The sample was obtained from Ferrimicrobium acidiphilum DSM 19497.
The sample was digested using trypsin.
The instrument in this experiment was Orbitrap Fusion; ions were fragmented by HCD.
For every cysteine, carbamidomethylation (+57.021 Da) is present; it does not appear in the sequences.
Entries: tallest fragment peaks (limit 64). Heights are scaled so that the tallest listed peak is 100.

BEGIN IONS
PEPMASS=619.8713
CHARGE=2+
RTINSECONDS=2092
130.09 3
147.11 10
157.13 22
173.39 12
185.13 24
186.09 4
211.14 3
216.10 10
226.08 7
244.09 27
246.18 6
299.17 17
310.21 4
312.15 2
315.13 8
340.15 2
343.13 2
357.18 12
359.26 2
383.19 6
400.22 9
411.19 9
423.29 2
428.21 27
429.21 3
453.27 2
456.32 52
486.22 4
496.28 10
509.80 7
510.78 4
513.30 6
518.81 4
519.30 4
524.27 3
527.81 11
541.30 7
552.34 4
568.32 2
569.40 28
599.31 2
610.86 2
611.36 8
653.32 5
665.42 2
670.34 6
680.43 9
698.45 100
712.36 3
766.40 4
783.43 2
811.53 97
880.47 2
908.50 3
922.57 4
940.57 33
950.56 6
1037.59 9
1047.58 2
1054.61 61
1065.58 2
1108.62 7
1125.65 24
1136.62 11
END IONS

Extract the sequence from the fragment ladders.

Precursor (2+) at m/z 619.8713: neutral mass 1237.728 Da.

y-ion ladder, read starting at the C-terminus, from H2O plus a proton (19.018):
y1 147.11: +128.09 = K
y2 246.18: +99.07 = V
y3 359.26: +113.08 = L/I
y4 456.32: +97.06 = P
y5 569.40: +113.08 = L/I
y6 698.45: +129.05 = E
y7 811.53: +113.08 = L/I
y8 940.57: +129.04 = E
y9 1054.61: +114.04 = N
y10 1125.65: +71.04 = A
From: last y ion; to: whole peptide (MH+); difference: 113.09 = L/I

Take a proton (1.007) as the start and read the b series from the N-terminus:
b2 185.13: +184.12 = tentatively A + L/I, order unknown
b3 299.17: +114.04 = N
b4 428.21: +129.04 = E
b5 541.30: +113.09 = L/I
b6 670.34: +129.04 = E
b7 783.43: +113.09 = L/I
b8 880.47: +97.04 = P
Remainder from the last b ion to MH+ minus water: 340.25 = residues not identified by this step

Match: LANEIELPLVK, calculated mass 1237.728 Da. The masses do not tell L from I, so that choice is not read from the ladders.

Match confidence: firm
Fragment assignments:
  147.11 y1
  246.18 y2
  359.26 y3
  456.32 y4
  569.40 y5
  698.45 y6
  811.53 y7
  940.57 y8
  1054.61 y9
  527.81 y9++
  1125.65 y10
  185.13 b2
  299.17 b3
  428.21 b4
  541.30 b5
  670.34 b6
  783.43 b7
  880.47 b8
  130.09 y1-NH3
  680.43 y6-H2O
  922.57 y8-H2O
  1037.59 y9-NH3
  518.81 y9-H2O++
  519.30 y9-NH3++
  1108.62 y10-NH3
  411.19 b4-NH3
  524.27 b5-NH3
  653.32 b6-NH3
  766.40 b7-NH3
  157.13 a2
  400.22 a4
  513.30 a5
  610.86 precursor-H2O++
  611.36 precursor-NH3++
  186.09 internal-AN
  211.14 internal-LP
  216.10 internal-NE-CO
  226.08 internal-NE-H2O
  244.09 internal-NE
  310.21 internal-PLV
  315.13 internal-ANE
  357.18 internal-NEI
  423.29 internal-LPLV
  453.27 internal-IELP
  486.22 internal-NEIE